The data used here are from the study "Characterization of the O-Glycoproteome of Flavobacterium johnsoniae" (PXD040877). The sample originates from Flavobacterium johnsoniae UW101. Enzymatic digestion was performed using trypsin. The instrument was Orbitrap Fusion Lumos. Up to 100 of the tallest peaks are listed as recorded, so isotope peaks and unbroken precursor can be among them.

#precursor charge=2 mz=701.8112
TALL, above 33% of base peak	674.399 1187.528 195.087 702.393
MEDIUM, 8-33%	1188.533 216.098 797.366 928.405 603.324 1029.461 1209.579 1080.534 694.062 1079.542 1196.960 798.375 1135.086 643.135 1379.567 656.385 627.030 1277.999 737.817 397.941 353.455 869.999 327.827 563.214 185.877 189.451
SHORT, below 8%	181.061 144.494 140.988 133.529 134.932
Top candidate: SQGTTMAYEESAK
Reliability: probable, 90%
Other candidates: none
Modifications: none; Order taken from the database: S1-Q2, G3-T4, A7-K13
Identified fragments:
797.366 → y7
928.405 → y8
1029.461 → y9
1187.528 → y11
216.098 → b2
798.375 → y7 isotope
1188.533 → y11 isotope